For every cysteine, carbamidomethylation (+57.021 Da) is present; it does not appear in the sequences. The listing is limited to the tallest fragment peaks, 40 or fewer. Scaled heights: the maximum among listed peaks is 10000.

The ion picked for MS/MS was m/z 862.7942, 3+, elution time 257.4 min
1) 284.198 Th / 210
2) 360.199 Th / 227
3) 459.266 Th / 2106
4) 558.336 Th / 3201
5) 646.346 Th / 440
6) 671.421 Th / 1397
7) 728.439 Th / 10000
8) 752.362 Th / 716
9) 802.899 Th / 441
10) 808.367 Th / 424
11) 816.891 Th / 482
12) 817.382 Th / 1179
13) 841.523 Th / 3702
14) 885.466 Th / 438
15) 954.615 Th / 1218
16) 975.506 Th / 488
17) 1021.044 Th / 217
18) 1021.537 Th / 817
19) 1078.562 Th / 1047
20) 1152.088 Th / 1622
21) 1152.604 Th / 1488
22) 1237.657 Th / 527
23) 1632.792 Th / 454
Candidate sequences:
* LGLFDCLRLEGNDELLGLVVQGR (prob. 99%)
Theoretical neutral mass: 2585.3636 Da
Precursor mass error: -1.1 ppm
Share of listed intensity explained: 84%
Bond coverage: 12 of 22
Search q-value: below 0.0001
Species: Pseudomonas putida
Residues the ladder does not order: L1-L3, C6-R8, L9-D13, Q21-R23
Matched peaks:
360.20: y3
459.27: y4
558.34: y5
671.42: y6
728.44: y7
841.52: y8
954.62: y9
1021.04: y18^2
1078.56: y19^2
1152.09: y20^2
284.20: b3
975.51: b8
752.36: b13^2
1632.79: b14
816.89: b14^2
808.37: b14-NH3^2

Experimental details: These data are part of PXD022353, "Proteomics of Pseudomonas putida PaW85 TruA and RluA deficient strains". The sample is from Pseudomonas putida KT2440. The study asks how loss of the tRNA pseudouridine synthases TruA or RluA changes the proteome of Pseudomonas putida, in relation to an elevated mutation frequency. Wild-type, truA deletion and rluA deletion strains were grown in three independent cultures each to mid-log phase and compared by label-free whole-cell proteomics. Experimental condition: strain: PaW85 (KT2440 isogenic); material: whole cells; genotype: wild type; medium: M9 glucose + casamino acids; time: mid-log phase. Digestion enzyme: trypsin. Spectra were acquired on LTQ Orbitrap XL.